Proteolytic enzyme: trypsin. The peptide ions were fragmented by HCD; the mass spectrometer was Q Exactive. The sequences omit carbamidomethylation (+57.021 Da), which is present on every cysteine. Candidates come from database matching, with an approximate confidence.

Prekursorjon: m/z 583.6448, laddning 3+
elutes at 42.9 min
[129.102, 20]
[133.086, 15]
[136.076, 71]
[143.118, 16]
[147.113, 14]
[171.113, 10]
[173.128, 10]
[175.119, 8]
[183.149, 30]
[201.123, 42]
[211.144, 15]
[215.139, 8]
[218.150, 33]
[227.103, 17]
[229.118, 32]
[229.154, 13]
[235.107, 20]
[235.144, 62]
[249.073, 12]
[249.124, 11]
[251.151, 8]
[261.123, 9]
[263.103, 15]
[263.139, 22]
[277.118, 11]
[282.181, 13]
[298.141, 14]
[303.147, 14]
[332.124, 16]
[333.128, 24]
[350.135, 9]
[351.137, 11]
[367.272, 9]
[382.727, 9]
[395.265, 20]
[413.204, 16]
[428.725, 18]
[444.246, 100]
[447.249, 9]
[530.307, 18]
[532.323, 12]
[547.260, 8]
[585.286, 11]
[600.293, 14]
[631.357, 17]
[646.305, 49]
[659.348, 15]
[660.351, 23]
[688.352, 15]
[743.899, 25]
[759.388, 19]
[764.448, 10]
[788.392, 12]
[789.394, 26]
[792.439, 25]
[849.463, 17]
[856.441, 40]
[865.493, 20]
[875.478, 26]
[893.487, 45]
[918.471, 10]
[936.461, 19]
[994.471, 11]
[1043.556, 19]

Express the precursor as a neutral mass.
Evaluating 3 × (m/z − 1.00728) gives 1747.913 Da.

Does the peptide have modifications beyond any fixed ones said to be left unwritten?
No, none.

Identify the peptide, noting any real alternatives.
YVIRPYTPISDPEAK (near certain, 99%)

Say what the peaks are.
- y1, 147.11
- y2, 218.15
- y4, 444.25
- y6, 646.31
- y7, 759.39
- y8, 856.44
- y8^2, 428.73
- y13^2, 743.90
- b2, 263.14
- b4, 532.32
- b6, 792.44
- b7, 893.49
- b7^2, 447.25
- y1-18, 129.10
- y2-17, 201.12
- b7-18, 875.48
- a2, 235.14
- a6, 764.45
- a7, 865.49
- internal PI-28, 183.15
- internal PI, 211.14
- internal PE, 227.10
- internal PY, 261.12
- internal PEA, 298.14
- internal PISD, 413.20
- internal IRPY, 530.31
- Imm-Y, 136.08

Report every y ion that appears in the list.
y1, y2, y4, y6, y7, y8 and y13.

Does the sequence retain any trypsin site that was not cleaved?
No site was missed.

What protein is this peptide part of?
NADH-cytochrome b5 reductase-like protein (CBR2, P83291, Arabidopsis thaliana), residues 130 to 144.

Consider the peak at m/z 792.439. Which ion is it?
The m/z 792.439 peak is b6, meaning the first 6 residues (YVIRPY), charge 1+.